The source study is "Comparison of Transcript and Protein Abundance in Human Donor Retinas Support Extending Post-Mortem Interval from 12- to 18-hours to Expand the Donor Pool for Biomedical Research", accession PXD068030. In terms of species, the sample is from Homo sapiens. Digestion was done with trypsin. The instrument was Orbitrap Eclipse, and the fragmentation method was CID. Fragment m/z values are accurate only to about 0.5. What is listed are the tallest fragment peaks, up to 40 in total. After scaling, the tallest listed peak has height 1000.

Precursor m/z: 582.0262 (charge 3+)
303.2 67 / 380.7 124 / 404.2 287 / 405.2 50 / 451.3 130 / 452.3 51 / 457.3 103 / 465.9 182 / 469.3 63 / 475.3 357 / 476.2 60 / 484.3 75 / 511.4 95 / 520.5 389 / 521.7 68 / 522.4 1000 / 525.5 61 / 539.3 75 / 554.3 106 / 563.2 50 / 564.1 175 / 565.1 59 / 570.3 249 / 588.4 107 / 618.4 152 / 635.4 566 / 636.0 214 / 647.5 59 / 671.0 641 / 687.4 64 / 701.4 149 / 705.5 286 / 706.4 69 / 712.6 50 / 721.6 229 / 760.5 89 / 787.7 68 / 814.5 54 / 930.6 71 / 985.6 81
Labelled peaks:
303.2 y2 +QR
404.2 y3 +T
475.3 y4 +A
588.4 y5 +L
701.4 y6 +L
814.5 y7 +L
520.5 y9++ +PQ
564.1 y10++ +S
618.4 b3 +[TMTpro]-VTI
705.5 b4 +S
930.6 b6 +PQ
465.9 b6++
522.4 b7++ +L
635.4 b9++ +LL
721.6 b11++ +AT
511.4 y9-H2O++
687.4 b4-H2O
712.6 b11-H2O++
570.3 y5-H2O or b8-H2O++
671.0 y12++ or b10++
405.2 y3 isotope
476.2 y4 isotope
706.4 b4 isotope
Ranked matches:
1. [TMTpro]-VTISPQLLLATQR - 0.99
Mods: a TMTpro tag on the N-terminus
Precursor error: -0.7 ppm
Explained intensity: 78%
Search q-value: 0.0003
Source protein: Metal transporter CNNM3 (CNNM3, Q8NE01)
Protein positions: 490-502
Protein's organism: Homo sapiens
Precursor neutral mass: 1743.057 Da